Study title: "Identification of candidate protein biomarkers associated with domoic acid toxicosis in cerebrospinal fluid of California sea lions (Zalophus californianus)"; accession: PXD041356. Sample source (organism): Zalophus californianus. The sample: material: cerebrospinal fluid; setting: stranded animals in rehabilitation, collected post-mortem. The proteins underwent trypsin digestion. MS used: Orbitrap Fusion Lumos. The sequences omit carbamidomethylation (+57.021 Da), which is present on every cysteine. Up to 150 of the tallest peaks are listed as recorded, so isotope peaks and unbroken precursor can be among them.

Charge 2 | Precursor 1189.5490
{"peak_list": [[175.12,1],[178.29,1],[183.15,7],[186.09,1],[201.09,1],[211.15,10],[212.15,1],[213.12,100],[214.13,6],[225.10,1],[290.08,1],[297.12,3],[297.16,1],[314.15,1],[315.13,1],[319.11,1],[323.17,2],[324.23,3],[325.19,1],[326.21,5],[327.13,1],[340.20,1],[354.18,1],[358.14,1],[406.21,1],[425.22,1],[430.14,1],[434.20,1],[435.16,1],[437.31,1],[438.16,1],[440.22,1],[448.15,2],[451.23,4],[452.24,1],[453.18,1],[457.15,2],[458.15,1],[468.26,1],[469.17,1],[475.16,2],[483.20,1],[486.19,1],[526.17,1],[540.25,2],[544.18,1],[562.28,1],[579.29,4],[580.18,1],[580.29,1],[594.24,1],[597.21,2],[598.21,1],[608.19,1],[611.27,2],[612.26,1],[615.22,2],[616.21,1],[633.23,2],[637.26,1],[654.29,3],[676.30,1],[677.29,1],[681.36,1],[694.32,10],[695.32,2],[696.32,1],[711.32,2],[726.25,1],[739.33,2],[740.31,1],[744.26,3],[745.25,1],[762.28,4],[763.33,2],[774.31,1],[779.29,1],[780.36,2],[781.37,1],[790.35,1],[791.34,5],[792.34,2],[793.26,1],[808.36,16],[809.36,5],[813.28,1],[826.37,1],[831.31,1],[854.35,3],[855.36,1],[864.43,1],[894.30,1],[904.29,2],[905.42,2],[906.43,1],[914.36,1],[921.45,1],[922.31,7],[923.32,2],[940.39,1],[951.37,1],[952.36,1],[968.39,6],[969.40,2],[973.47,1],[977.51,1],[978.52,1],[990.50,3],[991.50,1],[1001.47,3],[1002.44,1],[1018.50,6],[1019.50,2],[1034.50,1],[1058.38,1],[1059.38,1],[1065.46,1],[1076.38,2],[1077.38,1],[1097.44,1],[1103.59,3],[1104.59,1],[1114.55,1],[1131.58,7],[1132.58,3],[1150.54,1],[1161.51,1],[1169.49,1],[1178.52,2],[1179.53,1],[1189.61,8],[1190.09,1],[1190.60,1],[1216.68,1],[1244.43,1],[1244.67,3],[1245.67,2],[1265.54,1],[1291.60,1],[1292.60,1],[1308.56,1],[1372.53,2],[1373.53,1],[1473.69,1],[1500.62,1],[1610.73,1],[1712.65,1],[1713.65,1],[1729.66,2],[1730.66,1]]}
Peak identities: 183.15 int PL-CO, 186.09 int GQ, 201.09 int AE, 211.15 int PL, 212.15 int PL iso1, 213.12 y_2, 214.13 y_2 iso1, 290.08 int EC, 297.12 b_3-H2O, 297.16 int PAQ, 315.13 b_3, 319.11 int CSA, 323.17 int PGPA, 324.23 int PLI, 325.19 int NPL, 326.21 y_3, 327.13 int DNP, 354.18 int GPAQ, 358.14 int QDN, 425.22 int PAQQ, 437.31 int PLIL, 440.22 int DNPL, 448.15 int CSAE, 451.23 int PGPAQ, 452.24 int PGPAQ iso1, 457.15 b_4-H2O, 475.16 b_4, 486.19 int QQDN, 540.25 int PAQQD, 544.18 b_5-H2O, 579.29 int PGPAQQ, 580.29 int PGPAQQ iso1, 615.22 b_6-H2O, 633.23 b_6, 654.29 int PAQQDN, 744.26 b_7-H2O, 745.25 b_7-NH3, 762.28 b_7, 904.29 b_8-H2O, 922.31 b_8, 1058.38 b_10-H2O, 1059.38 b_10-H2O iso1, 1076.38 b_10, 1077.38 b_10 iso1, 1372.53 b_13, 1373.53 b_13 iso1, 1712.65 b_16-NH3, 1713.65 b_16-NH3 iso1, 1729.66 b_16, 1730.66 b_16 iso1
Proposed peptides:
1) EGQCSAECPGPAQQDNPLILPP (highly likely, 90%)
Modifications: only the fixed ones; Elemental formula: C99H156N28O36S2; Precursor error: +6.6 ppm; Measured neutral mass: 2377.083 Da